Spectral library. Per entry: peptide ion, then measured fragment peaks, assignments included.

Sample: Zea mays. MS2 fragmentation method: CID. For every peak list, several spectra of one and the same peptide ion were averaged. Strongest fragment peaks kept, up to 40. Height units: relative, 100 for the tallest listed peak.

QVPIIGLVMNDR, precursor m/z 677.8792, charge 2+
308.155 | 12 [b3-NH3],
324.221 | 7 [internal PII],
381.242 | 5 [internal PIIG],
393.243 | 17,
404.180 | 5 [y3],
421.237 | 18 [b4-NH3],
506.327 | 7,
534.319 | 8 [b5-NH3],
535.221 | 16 [y4],
564.307 | 33 [y10^2],
591.340 | 13 [b6-NH3],
634.289 | 31 [y5],
747.371 | 15 [y6],
804.392 | 100 [y7],
917.476 | 46 [y8],
1030.558 | 6 [y9]
Est. probability: 99%

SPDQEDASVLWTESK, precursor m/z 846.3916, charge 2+
234.140 | 21 [y2],
300.114 | 19 [b3],
317.105 | 19,
363.183 | 17 [y3],
428.171 | 42 [b4],
464.225 | 44 [y4],
550.253 | 16,
551.287 | 18,
557.212 | 47 [b5],
582.245 | 34,
600.253 | 45,
650.307 | 70 [y5],
652.332 | 35,
672.243 | 26 [b6],
680.342 | 18,
688.852 | 100,
710.301 | 15,
723.366 | 71,
728.307 | 42,
743.272 | 40 [b7],
746.361 | 22 [y6-NH3],
763.387 | 41 [y6],
802.868 | 39 [y14^2],
837.377 | 47 [p-H2O^2],
838.390 | 40,
839.377 | 46,
841.395 | 24,
852.411 | 62,
862.454 | 30 [y7],
923.443 | 34,
949.483 | 25 [y8],
965.487 | 56,
966.476 | 34,
1020.527 | 26 [y9],
1063.529 | 16,
1093.552 | 68,
1095.570 | 20,
1135.548 | 39 [y10],
1190.553 | 19,
1324.593 | 17
Est. probability: 99%

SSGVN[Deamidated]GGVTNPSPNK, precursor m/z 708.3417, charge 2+
214.079 | 16 [b3-H2O],
232.087 | 12 [b3],
303.163 | 28 [a4],
331.153 | 18 [b4],
358.203 | 22 [y3],
445.235 | 11 [y4],
485.195 | 6 [b6-H2O],
485.232 | 5,
503.201 | 7 [b6],
542.286 | 42 [y5],
543.257 | 6 [y11^2],
592.790 | 9 [y12^2],
593.291 | 12 [y12^2 M+1],
621.300 | 31 [y13^2],
631.298 | 6 [a8],
639.306 | 8 [y6-NH3],
656.329 | 23 [y6],
659.289 | 9 [b8],
664.817 | 12 [y14^2],
699.328 | 24 [p-H2O^2],
700.318 | 20,
757.372 | 46 [y7],
856.437 | 15 [y8],
874.380 | 16 [b10],
913.463 | 25 [y9],
970.485 | 15 [y10],
1040.448 | 8 [b12-H2O],
1058.464 | 7 [b12],
1068.493 | 10 [y11-NH3],
1085.506 | 100 [y11],
1241.593 | 7 [y13]
Est. probability: 99%